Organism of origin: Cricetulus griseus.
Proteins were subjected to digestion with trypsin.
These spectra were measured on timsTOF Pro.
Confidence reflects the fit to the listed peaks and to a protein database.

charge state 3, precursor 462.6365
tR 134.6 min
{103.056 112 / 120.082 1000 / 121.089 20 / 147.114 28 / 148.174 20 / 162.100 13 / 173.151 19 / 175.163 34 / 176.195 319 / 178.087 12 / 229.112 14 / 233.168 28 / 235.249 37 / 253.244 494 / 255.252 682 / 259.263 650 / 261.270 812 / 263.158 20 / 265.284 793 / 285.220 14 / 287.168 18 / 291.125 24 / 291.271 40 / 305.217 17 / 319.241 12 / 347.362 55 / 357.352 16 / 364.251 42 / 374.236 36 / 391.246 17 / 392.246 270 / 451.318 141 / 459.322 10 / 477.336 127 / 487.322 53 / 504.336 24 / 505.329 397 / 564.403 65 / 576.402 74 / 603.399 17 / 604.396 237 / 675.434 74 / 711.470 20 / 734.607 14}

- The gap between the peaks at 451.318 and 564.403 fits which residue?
  Peak-to-peak difference 113.085; matches leucine or isoleucine (L/I), residue mass 113.084.

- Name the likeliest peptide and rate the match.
  (+304.21)-SLVAFLK(+304.21)
How sure: firm, 99%

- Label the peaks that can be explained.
  120.082: F immonium
505.329: b2
392.246: b1
604.396: b3
451.318: y1
477.336: a2
576.402: a3
675.434: b4
564.403: y2
487.322: b2-H2O
364.251: a1
711.470: y3

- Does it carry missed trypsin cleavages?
  No missed cleavages.

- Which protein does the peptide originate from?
  Protein disulfide-isomerase A5 (H671_4g11747, A0A061I5T5), residues 188 to 194 (shared; other genes: 2).